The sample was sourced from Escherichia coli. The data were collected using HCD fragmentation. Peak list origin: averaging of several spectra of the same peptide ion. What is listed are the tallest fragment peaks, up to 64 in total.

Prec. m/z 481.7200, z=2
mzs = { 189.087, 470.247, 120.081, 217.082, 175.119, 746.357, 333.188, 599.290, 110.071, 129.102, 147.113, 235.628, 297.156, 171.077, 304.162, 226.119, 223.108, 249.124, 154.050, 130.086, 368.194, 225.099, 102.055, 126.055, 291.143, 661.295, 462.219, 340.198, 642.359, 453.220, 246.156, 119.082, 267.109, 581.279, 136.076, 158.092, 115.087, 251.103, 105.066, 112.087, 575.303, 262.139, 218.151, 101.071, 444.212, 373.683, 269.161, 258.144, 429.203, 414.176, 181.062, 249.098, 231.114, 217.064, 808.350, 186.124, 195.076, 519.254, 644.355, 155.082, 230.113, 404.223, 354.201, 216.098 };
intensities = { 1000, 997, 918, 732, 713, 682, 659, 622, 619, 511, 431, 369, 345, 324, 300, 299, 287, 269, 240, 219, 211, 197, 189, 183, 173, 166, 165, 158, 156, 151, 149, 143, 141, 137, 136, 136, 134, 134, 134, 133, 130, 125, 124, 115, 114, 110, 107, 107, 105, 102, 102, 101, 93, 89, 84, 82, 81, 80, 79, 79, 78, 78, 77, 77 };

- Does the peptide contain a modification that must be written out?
  Nope.

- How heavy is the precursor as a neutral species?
  Neutral mass = 2 × (m/z − 1.00728) = 961.425 Da.

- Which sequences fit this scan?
  SEFEHSAR (prob. 99%)

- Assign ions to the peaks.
  a2 189.087, y4 470.247, Imm-F 120.081, b2 217.082, y1 175.119, y6 746.357, y3 333.188, y5 599.290, Imm-H 110.071, y4^2+ 235.628, internal HS 225.099, Imm-E 102.055, y5-H2O^2+ 291.143, y4-NH3 453.220, y2 246.156, internal EH 267.109, y5-H2O 581.279, y1-NH3 158.092, Imm-R-NH3 112.087, y6^2+ 373.683, y7-H2O^2+ 429.203, internal FEH 414.176, internal EH-H2O 249.098

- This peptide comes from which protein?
  Glutaminase 2 (glsA2, P0A6W0), residues 160 to 167.